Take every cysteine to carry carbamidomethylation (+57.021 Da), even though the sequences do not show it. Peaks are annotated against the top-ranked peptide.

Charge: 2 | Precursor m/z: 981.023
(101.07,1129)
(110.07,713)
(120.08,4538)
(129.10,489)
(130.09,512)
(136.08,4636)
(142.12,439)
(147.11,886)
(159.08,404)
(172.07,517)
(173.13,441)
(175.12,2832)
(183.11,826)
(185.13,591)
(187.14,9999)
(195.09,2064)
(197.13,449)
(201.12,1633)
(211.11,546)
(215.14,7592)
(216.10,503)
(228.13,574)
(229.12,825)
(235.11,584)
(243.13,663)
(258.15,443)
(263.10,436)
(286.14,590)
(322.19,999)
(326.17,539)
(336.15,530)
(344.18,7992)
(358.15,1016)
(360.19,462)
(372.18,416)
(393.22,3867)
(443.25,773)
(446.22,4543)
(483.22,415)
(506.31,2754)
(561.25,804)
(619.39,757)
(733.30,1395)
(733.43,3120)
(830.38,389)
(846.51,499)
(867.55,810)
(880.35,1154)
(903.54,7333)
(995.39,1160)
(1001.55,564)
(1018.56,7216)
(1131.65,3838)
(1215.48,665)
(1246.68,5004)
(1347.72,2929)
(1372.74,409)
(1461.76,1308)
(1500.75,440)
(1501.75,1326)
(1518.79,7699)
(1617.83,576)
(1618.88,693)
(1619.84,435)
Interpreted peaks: {"y1": 175.12, "y2": 322.19, "y3": 393.22, "y4": 506.31, "y5": 619.39, "y6": 733.43, "y7": 846.51, "y8": 903.54, "y9": 1018.56, "y10": 1131.65, "y11": 1246.68, "y12": 1347.72, "y13": 1461.76, "y14": 1518.79, "b2": 215.14, "b3": 344.18, "b4": 443.25, "b8": 830.38, "y9-NH3": 1001.55, "y14-NH3": 1501.75, "b2-H2O": 197.13, "b3-H2O": 326.17, "a2": 187.14, "int. GN": 172.07, "int. IA": 185.13, "int. EV-CO": 201.12, "int. EV-H2O": 211.11, "int. NT": 216.10, "int. IN": 228.13, "int. EV": 229.12, "int. IE": 243.13, "int. EVG": 286.14, "int. VGNT": 372.18, "imm(F)": 120.08}
Possible identities:
#1 TIEVGNTDIDGINIIAFR, probability 0.99
Calculated monoisotopic mass: 1960.0266 Da
Matched intensity: 76%
Bond coverage: 16 of 17
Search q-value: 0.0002
Protein: BOS complex subunit NOMO1 (nomo, X1WEJ6)
Location: 1021-1038
Organism: Danio rerio

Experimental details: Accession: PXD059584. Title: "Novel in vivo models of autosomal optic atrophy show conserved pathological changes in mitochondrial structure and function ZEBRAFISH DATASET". Taxonomy: Danio rerio. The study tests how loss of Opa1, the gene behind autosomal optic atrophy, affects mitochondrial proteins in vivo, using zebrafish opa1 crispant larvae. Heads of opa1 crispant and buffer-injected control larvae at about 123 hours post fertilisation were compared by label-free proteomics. The sample: material: larval heads. Protease: trypsin. Measured on Q Exactive. Multiply charged fragments may be listed at their singly charged m/z, since the data were charge-deconvoluted.